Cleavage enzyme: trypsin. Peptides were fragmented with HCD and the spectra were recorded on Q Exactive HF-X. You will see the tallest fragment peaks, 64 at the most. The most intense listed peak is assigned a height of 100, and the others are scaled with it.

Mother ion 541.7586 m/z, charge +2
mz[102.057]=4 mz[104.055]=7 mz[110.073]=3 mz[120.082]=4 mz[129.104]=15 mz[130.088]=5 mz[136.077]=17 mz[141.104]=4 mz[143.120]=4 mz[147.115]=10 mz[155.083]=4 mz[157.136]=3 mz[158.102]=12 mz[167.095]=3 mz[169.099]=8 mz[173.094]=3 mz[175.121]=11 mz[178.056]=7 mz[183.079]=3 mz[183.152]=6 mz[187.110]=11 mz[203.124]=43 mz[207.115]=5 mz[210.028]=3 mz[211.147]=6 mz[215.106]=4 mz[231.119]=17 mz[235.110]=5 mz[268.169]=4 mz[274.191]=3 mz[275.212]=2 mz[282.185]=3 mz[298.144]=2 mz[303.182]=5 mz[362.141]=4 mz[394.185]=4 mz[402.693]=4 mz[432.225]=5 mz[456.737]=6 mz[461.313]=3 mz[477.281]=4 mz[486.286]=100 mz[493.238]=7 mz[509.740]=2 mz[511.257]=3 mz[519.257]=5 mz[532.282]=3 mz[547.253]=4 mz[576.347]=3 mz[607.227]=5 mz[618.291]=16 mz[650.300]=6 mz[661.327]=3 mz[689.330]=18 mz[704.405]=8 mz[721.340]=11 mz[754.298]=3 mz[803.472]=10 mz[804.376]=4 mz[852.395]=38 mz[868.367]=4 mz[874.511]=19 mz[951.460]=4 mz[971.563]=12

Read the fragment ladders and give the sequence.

The precursor ion (m/z 541.7586, charge 2+) has a neutral mass of 1081.503 Da.

Series: y; read from: C-terminus; start: water plus a proton (19.018):
y1 175.121: +156.103 = R
y2 303.182: +128.061 = Q
y3 432.225: +129.043 = E
y4 547.253: +115.028 = D
y5 618.291: +71.038 = A
y6 689.330: +71.039 = A
y7 852.395: +163.065 = Y
y8 951.460: +99.065 = V
Subtract the last y ion from the whole peptide (MH+): 131.05 = M

b ladder as read from the N-terminus, with a proton (1.007) as the base:
b2 231.119: +230.112 = a gap, perhaps M + V
b3 394.185: +163.066 = Y

The matched peptide is MVYAADEQR, calculated mass 1081.486 Da.

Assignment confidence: firm, 99%
Fragment matches: y1 +R at 175.121; y2 +Q at 303.182; y3 +E at 432.225; y4 +D at 547.253; y5 +A at 618.291; y6 +A at 689.330; y7 +Y at 852.395; y8 +V at 951.460; b2 +MV at 231.119; b3 +Y at 394.185; a2 at 203.124; imm. E at 102.057; imm. M at 104.055; imm. Y at 136.077